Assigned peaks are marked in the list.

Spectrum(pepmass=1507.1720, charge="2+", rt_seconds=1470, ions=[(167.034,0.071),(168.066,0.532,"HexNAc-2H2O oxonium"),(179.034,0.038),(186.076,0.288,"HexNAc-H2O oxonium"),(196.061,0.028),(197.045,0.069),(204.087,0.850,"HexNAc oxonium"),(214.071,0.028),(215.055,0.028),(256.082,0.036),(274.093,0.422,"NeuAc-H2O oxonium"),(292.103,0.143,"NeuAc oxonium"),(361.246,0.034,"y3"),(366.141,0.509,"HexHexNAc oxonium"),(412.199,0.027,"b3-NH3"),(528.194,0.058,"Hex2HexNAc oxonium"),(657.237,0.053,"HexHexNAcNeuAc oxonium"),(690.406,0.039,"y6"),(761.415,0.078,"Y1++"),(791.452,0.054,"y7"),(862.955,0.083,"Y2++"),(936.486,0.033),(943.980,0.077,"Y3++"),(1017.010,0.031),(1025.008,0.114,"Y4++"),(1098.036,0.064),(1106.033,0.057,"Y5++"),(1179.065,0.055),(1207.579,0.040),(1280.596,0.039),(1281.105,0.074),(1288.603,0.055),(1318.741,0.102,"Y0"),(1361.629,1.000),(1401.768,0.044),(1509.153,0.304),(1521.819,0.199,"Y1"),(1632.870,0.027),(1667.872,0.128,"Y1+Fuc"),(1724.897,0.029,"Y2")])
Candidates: {"KWN[Glycan:HexNAc3Hex4Fuc1NeuAc1]VTSLETLK": "90%"}
Mods: an N-glycan of composition HexNAc3Hex4Fuc1NeuAc1 on N3; Calculated mass: 3012.3320 Da; Matched intensity: 65%; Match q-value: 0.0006; Source protein: Mesothelin (MSLN, Q13421); Taxon: Homo sapiens; Measured neutral mass: 3012.329 Da; Order not shown by the fragments: K1-V4, S6-E8, T9-K11

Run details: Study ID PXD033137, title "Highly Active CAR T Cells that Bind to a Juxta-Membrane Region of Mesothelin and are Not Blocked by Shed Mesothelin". Sample: Homo sapiens. Shed MSLN isolated from ascites on an SS1P immunotoxin anti-MSLN affinity column (NHS-Sepharose), eluted at pH 3.0, fractionated, trypsin digested; LC-MS/MS on Orbitrap Fusion. The peptides result from digestion with trypsin. The data come from Orbitrap Fusion.